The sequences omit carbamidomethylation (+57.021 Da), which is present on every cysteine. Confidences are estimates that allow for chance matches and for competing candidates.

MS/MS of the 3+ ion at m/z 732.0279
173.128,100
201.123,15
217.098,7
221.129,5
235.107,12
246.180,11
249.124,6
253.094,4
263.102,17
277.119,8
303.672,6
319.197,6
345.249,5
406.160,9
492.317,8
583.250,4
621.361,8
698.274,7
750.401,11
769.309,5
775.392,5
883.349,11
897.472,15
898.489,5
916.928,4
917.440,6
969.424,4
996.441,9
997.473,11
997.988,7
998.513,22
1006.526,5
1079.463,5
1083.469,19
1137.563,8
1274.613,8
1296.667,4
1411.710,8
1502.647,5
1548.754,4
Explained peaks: y3++ 173.128; b2 201.123; int. TF-CO 221.129; y2 246.180; int. TF 249.124; int. HD 253.094; int. FE 277.119; y3 345.249; int. FEE 406.160; y4 492.317; y5 621.361; y6 750.401; y7 897.472; b10 969.424; y18++ 997.473; y8 998.513; b11 1083.469; y11 1296.667; y12 1411.710; y13 1548.754
Candidate peptides:
1) SISDTAAHDANITFEEFVVK, very strong
Mods: none
Molecular formula: C97H148N24O34
Share of listed intensity explained: 66%
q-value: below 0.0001
Source protein: adenosylhomocysteine nucleosidase (IGS65_000600, A0AAX1K3F0)
Observed mass: 2193.062 Da
Order taken from the database: S1-I2, S3-A7, V19-K20

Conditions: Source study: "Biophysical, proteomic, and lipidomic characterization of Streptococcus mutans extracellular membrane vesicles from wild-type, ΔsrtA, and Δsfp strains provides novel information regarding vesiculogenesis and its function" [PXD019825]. organism=Streptococcus mutans serotype C. Recorded for this sample: material: cytoplasmic membrane; medium: Terleckyj defined medium; genotype: wild type. Enzyme used for proteolysis: trypsin. The measurements were made on Q Exactive HF.